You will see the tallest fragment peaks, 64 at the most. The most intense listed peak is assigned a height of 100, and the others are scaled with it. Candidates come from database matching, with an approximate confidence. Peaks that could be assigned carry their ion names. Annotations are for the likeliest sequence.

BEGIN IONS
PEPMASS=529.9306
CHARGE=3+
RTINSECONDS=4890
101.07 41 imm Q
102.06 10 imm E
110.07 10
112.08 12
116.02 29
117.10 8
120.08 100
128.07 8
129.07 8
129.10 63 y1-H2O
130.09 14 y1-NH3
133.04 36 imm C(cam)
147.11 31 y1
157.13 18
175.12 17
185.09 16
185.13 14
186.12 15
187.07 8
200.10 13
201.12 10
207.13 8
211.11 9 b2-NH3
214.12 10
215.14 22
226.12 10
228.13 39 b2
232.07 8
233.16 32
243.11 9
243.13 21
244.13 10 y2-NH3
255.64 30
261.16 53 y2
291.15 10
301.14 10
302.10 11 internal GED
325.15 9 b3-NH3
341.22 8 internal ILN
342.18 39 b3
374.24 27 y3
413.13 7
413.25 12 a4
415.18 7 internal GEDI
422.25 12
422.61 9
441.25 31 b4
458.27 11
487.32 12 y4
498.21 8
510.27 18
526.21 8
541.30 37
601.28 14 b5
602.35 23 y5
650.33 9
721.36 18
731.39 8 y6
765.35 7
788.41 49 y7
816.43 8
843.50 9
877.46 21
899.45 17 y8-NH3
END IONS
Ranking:
1. VQNVC[+57.0215]AQGEDILNK 0.99
Chemical formula: C65H110N20O24S
Share of listed intensity explained: 47%
Observed mass: 1586.770 Da
Residues the ladder does not order: V1-Q2, A6-Q7

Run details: The sample was obtained from Homo sapiens. Sample details: strain: primary erythroid progenitor (CFU-E) cells; material: whole cell lysate; clinical group: healthy donor; treatment: unstimulated, growth factor deprived; method: label-free LC-MS/MS, Q Exactive. Digestion was done with trypsin. The technique used to fragment the peptides was HCD.